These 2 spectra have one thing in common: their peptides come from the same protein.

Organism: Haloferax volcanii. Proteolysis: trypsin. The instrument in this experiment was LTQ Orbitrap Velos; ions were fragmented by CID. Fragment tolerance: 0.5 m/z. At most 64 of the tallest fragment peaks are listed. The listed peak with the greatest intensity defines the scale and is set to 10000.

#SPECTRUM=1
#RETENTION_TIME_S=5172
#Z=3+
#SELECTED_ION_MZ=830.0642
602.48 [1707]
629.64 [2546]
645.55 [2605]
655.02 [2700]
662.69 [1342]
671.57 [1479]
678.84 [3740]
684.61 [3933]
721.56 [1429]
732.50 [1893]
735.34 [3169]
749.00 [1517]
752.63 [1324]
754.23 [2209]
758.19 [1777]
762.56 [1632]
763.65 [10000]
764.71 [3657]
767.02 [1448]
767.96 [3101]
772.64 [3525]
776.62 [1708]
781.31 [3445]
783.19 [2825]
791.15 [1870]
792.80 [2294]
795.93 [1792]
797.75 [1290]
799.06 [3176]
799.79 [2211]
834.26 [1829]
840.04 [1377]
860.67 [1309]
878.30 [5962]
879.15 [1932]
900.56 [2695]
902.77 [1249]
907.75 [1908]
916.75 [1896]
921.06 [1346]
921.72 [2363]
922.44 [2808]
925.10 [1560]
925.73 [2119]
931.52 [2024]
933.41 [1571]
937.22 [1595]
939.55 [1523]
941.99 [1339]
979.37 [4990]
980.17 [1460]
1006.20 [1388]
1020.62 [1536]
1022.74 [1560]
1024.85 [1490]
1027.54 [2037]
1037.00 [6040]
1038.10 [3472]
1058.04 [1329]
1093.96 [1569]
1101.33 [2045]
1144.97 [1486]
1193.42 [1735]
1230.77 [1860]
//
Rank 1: DGDEDDSSAAGIERPLVVTESVAR (confidence 0.99)
Annotation: 763.65 [y14 2+], 1037.00 [y20 2+], 878.30 [y17 2+], 979.37 [y19 2+], 678.84 [y12 2+], 799.06 [y15 2+], 735.34 [y13 2+], 921.72 [y18 2+], 1101.33 [y21 2+], 860.67 [y8]

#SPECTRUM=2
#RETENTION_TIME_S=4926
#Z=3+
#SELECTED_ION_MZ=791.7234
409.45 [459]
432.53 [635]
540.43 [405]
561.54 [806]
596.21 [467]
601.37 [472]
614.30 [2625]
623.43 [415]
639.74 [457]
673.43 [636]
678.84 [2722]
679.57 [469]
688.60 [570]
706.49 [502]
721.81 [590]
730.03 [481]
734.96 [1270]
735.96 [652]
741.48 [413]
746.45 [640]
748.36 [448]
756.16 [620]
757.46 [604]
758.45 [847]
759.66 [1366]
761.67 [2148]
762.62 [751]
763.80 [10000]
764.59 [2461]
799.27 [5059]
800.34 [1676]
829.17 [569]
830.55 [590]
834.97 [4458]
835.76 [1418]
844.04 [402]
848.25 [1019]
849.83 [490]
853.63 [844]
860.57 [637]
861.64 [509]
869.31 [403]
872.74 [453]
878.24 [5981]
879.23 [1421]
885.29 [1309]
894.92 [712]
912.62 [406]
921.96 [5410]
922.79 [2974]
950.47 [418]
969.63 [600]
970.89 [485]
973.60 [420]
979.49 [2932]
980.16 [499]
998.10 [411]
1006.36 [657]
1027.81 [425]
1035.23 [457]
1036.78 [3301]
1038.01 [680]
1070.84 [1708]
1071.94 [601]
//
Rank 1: GDEDDSSAAGIERPLVVTESVAR (confidence 0.99)
Annotation: 763.80 [y14 2+], 878.24 [y17 2+], 921.96 [y18 2+], 799.27 [y15 2+], 834.97 [y16 2+], 1036.78 [y20 2+], 979.49 [y19 2+], 678.84 [y12 2+], 614.30 [y11 2+], 761.67 [y7], 1070.84 [y10], 561.54 [y5], 762.62 [y7 13C], 860.57 [y8], 432.53 [y4], 1071.94 [y10 13C], 706.49 [b7], 601.37 [b6-H2O]

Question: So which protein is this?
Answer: ATP-binding protein (JK351_12610, A0A8T5CEP5).

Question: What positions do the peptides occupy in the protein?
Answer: DGDEDDSSAAGIERPLVVTESVAR (44-67), GDEDDSSAAGIERPLVVTESVAR (45-67).

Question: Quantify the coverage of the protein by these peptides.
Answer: 24 of 474 residues; coverage 5%.